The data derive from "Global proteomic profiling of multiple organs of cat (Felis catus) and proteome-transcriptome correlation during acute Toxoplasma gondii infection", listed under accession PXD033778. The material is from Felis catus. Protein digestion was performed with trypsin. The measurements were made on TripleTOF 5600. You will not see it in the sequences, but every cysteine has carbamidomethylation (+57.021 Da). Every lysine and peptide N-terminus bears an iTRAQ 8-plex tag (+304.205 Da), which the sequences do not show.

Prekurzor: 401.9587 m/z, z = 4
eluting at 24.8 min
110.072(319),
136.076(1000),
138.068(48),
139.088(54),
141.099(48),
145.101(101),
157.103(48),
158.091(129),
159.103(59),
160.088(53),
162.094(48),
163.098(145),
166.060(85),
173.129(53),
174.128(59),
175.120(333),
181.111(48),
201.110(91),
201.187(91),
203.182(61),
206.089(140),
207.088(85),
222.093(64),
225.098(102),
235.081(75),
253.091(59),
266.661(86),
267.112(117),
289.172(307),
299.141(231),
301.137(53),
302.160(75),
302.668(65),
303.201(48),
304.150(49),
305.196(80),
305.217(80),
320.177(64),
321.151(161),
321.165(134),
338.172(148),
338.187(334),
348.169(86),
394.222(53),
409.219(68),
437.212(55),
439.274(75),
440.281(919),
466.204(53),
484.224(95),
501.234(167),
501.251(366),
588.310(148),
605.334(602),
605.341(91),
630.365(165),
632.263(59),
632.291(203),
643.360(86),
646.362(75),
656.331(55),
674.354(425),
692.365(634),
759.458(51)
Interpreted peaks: 175.120 -> y1 +R | 338.187 -> y2 +Y | 501.251 -> y3 +Y | 632.291 -> y4 +M | 605.334 -> b2 +YH | 692.365 -> b3 +S | 158.091 -> y1-17 | 321.151 -> y2-17 | 484.224 -> y3-17 | 674.354 -> b3-18 | 394.222 -> b4-18^2 | 440.281 -> a1 | 207.088 -> internal-HS-18 | 225.098 -> internal-HS | 409.219 -> internal-HSLA | 110.072 -> immonium H | 136.076 -> immonium Y | 305.217 -> cleaved tag
Rank 1: YHSLAPMYYR (99%)
Calculated mass: 1603.8124 Da
Precursor mass error: -4.2 ppm
Explained intensity: 59%
Neutral mass: 1603.806 Da